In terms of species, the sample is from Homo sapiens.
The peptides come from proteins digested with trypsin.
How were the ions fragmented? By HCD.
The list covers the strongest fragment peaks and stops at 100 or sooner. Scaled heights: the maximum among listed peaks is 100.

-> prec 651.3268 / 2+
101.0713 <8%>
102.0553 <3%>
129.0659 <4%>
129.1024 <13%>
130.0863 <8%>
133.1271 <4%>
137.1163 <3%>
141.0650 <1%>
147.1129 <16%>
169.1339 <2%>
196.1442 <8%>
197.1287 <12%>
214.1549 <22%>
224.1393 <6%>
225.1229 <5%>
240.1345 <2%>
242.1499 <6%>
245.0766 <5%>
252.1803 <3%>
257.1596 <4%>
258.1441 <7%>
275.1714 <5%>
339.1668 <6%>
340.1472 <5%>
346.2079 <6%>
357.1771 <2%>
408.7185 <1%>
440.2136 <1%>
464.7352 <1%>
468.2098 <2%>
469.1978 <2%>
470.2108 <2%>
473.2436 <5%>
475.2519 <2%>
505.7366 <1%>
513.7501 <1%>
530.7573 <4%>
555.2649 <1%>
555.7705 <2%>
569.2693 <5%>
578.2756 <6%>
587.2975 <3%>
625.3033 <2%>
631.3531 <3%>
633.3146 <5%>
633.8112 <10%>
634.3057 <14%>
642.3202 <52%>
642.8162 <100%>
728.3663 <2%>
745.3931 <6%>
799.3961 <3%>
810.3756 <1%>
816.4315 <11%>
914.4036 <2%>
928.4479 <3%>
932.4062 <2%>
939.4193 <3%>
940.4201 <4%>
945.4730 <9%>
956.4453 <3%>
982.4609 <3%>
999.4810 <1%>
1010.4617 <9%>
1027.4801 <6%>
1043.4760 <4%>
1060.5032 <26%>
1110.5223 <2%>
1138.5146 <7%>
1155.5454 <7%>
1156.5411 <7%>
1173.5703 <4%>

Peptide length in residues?
Number of residues: 11.

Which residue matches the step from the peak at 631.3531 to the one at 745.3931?
A residue mass of 114.0429, that of asparagine (N), matches the observed gap of 114.0400.

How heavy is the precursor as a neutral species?
1300.639 Da = 2 × (m/z − 1.00728).

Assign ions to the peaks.
642.8162: precursor-NH3++, 642.3202: precursor-H2O++, 1060.5032: y9, 214.1549: a2, 147.1129: y1, 129.1024: y1-H2O, 816.4315: y7, 945.4730: y8, 1010.4617: b9-NH3, 130.0863: y1-NH3, 101.0713: a1, 1138.5146: b10-NH3, 1156.5411: b10 iso1, 258.1441: y2-NH3, 1155.5454: b10, 1027.4801: b9, 242.1499: b2, 745.3931: y6, 578.2756: b10++, 339.1668: b3-H2O, 346.2079: y3, 224.1393: b2-H2O, 245.0766: DE internal, 225.1229: b2-NH3, 340.1472: b3-NH3, 275.1714: y2, 569.2693: b10-H2O++, 473.2436: y8++, 1043.4760: y9-NH3, 530.7573: y9++, 257.1596: y2-H2O, 940.4201: b8-NH3 iso1, 956.4453: b8, 939.4193: b8-NH3, 587.2975: y10++, 928.4479: y8-NH3, 102.0553: imm. E, 631.3531: y5, 475.2519: y4, 469.1978: b4-NH3, 728.3663: y6-NH3, 470.2108: b8-NH3++, 468.2098: b4-H2O, 357.1771: b3, 408.7185: y7++, 999.4810: a9, 810.3756: b7-NH3, 505.7366: b9-NH3++

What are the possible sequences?
QLDEANREAQK
Confidence: 0.99
Alternative assignments: none found

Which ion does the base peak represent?
m/z 642.8162 represents precursor-NH3++, namely the whole peptide after loss of ammonia.

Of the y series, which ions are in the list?
y1, y2, y3, y4, y5, y6, y7, y8, y9 and y10.

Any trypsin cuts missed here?
1, namely after R7.